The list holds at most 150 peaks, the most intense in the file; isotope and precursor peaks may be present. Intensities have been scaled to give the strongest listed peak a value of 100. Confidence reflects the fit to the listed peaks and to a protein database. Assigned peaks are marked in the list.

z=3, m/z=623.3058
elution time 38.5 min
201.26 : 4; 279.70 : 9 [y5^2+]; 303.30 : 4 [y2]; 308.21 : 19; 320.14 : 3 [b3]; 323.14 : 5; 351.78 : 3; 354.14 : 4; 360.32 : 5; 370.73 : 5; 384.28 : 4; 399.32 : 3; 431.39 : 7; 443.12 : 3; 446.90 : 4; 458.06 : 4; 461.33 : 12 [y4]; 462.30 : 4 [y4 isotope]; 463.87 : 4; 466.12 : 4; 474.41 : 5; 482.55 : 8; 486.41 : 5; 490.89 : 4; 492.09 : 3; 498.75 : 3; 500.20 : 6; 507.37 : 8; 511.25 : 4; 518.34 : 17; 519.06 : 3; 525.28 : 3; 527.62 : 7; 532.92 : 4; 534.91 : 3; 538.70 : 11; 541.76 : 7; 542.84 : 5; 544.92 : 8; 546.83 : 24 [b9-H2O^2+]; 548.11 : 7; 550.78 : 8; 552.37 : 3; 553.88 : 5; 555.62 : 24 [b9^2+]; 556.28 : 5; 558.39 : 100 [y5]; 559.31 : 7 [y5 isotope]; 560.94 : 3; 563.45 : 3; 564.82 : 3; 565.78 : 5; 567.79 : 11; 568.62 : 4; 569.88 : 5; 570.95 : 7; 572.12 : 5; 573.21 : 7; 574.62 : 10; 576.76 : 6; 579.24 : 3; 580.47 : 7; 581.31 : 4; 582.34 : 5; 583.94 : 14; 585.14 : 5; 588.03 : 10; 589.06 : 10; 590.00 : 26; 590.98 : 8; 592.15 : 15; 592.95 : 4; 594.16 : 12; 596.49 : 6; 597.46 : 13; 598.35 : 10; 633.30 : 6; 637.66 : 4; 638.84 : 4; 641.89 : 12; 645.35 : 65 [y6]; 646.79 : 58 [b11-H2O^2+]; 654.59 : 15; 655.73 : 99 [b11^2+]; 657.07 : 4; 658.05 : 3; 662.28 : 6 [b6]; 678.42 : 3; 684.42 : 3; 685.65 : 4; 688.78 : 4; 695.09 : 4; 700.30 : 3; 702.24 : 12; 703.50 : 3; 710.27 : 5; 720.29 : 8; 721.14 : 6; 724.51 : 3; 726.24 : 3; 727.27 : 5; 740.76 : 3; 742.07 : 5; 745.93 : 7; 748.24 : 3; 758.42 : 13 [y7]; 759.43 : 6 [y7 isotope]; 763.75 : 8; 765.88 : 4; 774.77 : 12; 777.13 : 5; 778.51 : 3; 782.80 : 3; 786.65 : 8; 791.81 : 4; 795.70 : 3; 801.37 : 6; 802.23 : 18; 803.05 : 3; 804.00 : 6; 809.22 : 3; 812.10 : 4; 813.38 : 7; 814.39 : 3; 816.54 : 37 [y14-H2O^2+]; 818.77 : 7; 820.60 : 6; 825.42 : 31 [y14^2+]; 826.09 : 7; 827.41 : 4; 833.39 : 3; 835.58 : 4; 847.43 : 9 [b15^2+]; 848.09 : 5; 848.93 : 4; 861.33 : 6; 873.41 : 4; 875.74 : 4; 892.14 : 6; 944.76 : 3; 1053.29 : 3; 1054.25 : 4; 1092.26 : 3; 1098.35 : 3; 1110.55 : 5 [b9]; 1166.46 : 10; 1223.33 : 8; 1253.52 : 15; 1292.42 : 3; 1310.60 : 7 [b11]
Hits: {"AFTGREFDE[Carbamidomethyl]LSPSAQR": "35%", "AFTGREFD[Carbamidomethyl]ELSPSAQR": "20%", "AFTGRE[Carbamidomethyl]FDELSPSAQR": "10%", "[Carbamidomethyl]-AFTGREFDELSPSAQR": "5%"}
These differ only in where the modification sits.

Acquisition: Sample: Mus musculus. The study maps proteins that bind the cardiac ryanodine receptor RyR2 in mouse ventricles and asks how phosphorylation at serine 2814 changes these interactions. Wild-type ventricular lysates were pulled down with anti-RyR2 antibody, IgG isotype control or beads only. Parallel anti-RyR2 pull-downs were done from wild-type, S2814A (non-phosphorylatable) and S2814D (phosphomimetic) knock-in mice. The sample: material: heart ventricle lysate. The peptides result from digestion with trypsin. Run on LTQ Orbitrap Discovery, fragmented with CID. Fragment tolerance: 0.5 m/z.